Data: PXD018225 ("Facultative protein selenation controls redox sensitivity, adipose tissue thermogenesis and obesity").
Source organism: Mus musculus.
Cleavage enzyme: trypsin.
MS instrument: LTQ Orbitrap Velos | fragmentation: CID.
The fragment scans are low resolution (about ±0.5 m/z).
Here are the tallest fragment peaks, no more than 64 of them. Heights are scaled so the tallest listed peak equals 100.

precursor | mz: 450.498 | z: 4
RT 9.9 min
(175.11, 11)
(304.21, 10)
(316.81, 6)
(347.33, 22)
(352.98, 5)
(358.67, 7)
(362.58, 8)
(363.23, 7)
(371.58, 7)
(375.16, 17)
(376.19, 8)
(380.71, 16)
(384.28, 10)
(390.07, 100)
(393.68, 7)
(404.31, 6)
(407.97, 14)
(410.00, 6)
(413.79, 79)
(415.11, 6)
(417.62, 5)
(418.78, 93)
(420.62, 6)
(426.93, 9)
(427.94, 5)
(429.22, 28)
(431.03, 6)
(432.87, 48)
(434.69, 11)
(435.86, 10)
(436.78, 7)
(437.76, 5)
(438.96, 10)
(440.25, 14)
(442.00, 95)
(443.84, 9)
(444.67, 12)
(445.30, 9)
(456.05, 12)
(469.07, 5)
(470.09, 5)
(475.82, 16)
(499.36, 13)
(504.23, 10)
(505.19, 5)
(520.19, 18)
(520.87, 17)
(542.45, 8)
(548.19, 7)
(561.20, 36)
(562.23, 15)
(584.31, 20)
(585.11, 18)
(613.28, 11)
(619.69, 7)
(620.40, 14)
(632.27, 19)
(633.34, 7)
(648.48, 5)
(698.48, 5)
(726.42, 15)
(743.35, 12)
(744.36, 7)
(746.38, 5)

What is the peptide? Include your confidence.
(tmt)-HK(tmt)WEQAGEAER
Posterior probability: 0.99
Other candidates: none

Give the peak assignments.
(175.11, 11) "y1"
(304.21, 10) "y2"
(316.81, 6) "y6++"
(347.33, 22) "unknown"
(352.98, 5) "unknown"
(358.67, 7) "unknown"
(362.58, 8) "unknown"
(363.23, 7) "unknown"
(371.58, 7) "unknown"
(375.16, 17) "y3"
(376.19, 8) "unknown"
(380.71, 16) "y7++"
(384.28, 10) "unknown"
(390.07, 100) "b5+++"
(393.68, 7) "unknown"
(404.31, 6) "unknown"
(407.97, 14) "unknown"
(410.00, 6) "unknown"
(413.79, 79) "b6+++"
(415.11, 6) "unknown"
(417.62, 5) "unknown"
(418.78, 93) "unknown"
(420.62, 6) "unknown"
(426.93, 9) "unknown"
(427.94, 5) "unknown"
(429.22, 28) "unknown"
(431.03, 6) "unknown"
(432.87, 48) "b7+++"
(434.69, 11) "unknown"
(435.86, 10) "unknown"
(436.78, 7) "unknown"
(437.76, 5) "unknown"
(438.96, 10) "unknown"
(440.25, 14) "unknown"
(442.00, 95) "unknown"
(443.84, 9) "unknown"
(444.67, 12) "unknown"
(445.30, 9) "y8++"
(456.05, 12) "b3++"
(469.07, 5) "unknown"
(470.09, 5) "unknown"
(475.82, 16) "b8+++"
(499.36, 13) "unknown"
(504.23, 10) "y4"
(505.19, 5) "unknown"
(520.19, 18) "unknown"
(520.87, 17) "unknown"
(542.45, 8) "unknown"
(548.19, 7) "unknown"
(561.20, 36) "y5"
(562.23, 15) "y5 M+1"
(584.31, 20) "b5++"
(585.11, 18) "unknown"
(613.28, 11) "unknown"
(619.69, 7) "unknown"
(620.40, 14) "unknown"
(632.27, 19) "y6"
(633.34, 7) "y6 M+1"
(648.48, 5) "b7++"
(698.48, 5) "unknown"
(726.42, 15) "unknown"
(743.35, 12) "unknown"
(744.36, 7) "unknown"
(746.38, 5) "unknown"

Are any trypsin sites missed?
Number missed: 1, directly after K2.

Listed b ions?
b3, b5, b6, b7 and b8.

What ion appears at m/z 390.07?
m/z: 390.07 | Ion: b5+++ | Description: the first 5 residues (HKWEQ), charge 3+